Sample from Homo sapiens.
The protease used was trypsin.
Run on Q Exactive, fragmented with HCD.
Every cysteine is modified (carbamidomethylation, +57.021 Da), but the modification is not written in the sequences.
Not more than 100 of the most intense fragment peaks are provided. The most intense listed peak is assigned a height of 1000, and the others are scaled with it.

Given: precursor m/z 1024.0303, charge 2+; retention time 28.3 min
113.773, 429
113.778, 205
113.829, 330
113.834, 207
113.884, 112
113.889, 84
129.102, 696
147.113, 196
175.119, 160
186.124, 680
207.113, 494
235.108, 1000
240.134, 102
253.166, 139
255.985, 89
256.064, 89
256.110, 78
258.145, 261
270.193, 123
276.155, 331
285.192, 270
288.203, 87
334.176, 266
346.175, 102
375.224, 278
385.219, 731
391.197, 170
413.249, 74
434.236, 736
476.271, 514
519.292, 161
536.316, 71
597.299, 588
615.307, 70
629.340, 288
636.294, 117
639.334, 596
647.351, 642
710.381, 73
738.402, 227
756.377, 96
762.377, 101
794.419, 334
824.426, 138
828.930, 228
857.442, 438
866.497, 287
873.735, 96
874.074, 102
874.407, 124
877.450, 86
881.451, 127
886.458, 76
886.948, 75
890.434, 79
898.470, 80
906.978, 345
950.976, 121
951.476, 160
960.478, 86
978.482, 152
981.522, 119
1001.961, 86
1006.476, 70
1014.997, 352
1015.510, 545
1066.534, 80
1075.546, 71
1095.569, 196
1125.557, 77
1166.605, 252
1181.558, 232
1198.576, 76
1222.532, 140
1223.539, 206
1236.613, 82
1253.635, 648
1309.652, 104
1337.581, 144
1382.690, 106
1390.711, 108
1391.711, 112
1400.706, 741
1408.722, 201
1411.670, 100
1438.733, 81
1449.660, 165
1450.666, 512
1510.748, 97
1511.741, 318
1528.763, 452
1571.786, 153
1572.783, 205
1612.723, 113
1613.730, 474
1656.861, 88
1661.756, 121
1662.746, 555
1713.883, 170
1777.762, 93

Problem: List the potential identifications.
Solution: SFVGKQFSANDKVYTVEK
Match confidence: 99%

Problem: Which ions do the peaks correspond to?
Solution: y1-H2O at 129.102 | y1 at 147.113 | internal GK at 186.124 | a2 at 207.113 | b2 at 235.108 | y2-H2O at 258.145 | y2 at 276.155 | internal VGK at 285.192 | b3 at 334.176 | y3 at 375.224 | b4 at 391.197 | internal VGKQ at 413.249 | y4 at 476.271 | b5 at 519.292 | b6-H2O at 629.340 | y5 at 639.334 | b6 at 647.351 | y6 at 738.402 | y13-NH3(2+) at 756.377 | b7 at 794.419 | y14(2+) at 828.930 | y15(2+) at 857.442 | y7 at 866.497 | b16-H2O(2+) at 877.450 | b8 at 881.451 | b16(2+) at 886.458 | y16-NH3(2+) at 898.470 | y16(2+) at 906.978 | b17(2+) at 950.976 | b17(2+)+i at 951.476 | y8 at 981.522 | prec-NH3(2+) at 1015.510 | b10 at 1066.534 | y9 at 1095.569 | y10 at 1166.605 | b11 at 1181.558 | y11-NH3 at 1236.613 | y11 at 1253.635 | b12 at 1309.652 | y12-H2O at 1382.690 | b13-H2O at 1390.711 | b13-H2O+i at 1391.711 | y12 at 1400.706 | b13 at 1408.722 | y13-H2O at 1510.748 | y13-NH3 at 1511.741 | y13 at 1528.763 | b14 at 1571.786 | b14+i at 1572.783 | y14 at 1656.861 | y15 at 1713.883

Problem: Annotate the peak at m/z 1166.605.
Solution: Ion y10 is the peak at m/z 1166.605: the last 10 residues (ANDKVYTVEK), charge 1+.

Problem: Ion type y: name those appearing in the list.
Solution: y1, y2, y3, y4, y5, y6, y7, y8, y9, y10, y11, y12, y13, y14, y15 and y16.